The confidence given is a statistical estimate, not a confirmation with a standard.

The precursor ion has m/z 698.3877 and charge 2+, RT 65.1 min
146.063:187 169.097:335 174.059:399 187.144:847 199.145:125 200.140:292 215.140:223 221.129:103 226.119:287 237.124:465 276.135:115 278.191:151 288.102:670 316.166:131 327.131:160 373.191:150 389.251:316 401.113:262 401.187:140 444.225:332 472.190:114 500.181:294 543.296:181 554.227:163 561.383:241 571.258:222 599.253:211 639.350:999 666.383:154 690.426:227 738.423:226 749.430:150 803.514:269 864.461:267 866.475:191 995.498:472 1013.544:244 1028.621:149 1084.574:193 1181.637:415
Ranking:
#1 TLPAFQVPYPPR[Label:13C(6)15N(4)] [99%]
Mods: a heavy SILAC label on R12
Molecular formula: C61[13C]6H100N12[15N]4O16
Precursor mass error: +1.6 ppm
Matched intensity: 36%
Bond coverage: 6 of 11
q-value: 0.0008
Source protein: Endoplasmic reticulum protein SC65 (P3H4, Q92791)
Location: 122-133
Species: Homo sapiens
Precursor neutral mass: 1394.761 Da
Fragment annotation:
146.063 187 n/a
169.097 335 n/a
174.059 399 n/a
187.144 847 a(2)+
199.145 125 n/a
200.140 292 n/a
215.140 223 b(2)+
221.129 103 n/a
226.119 287 n/a
237.124 465 n/a
276.135 115 n/a
278.191 151 n/a
288.102 670 n/a
316.166 131 internal PAF
327.131 160 n/a
373.191 150 n/a
389.251 316 n/a
401.113 262 n/a
401.187 140 n/a
444.225 332 internal PAFQ
472.190 114 n/a
500.181 294 n/a
543.296 181 internal PAFQV
554.227 163 n/a
561.383 241 n/a
571.258 222 n/a
599.253 211 n/a
639.350 999 y(5)+
666.383 154 n/a
690.426 227 n/a
738.423 226 y(6)+
749.430 150 n/a
803.514 269 n/a
864.461 267 n/a
866.475 191 y(7)+
995.498 472 n/a
1013.544 244 y(8)+
1028.621 149 n/a
1084.574 193 y(9)+
1181.637 415 y(10)+

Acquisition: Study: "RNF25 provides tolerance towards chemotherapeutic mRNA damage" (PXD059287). Sample: Homo sapiens. Sample details: strain: HAP1; material: cells; dose: 5 µM; time: 4 hours; extract: diGly (ubiquitin remnant) peptide enrichment. The digestion used trypsin. Acquired on Q Exactive Plus with HCD.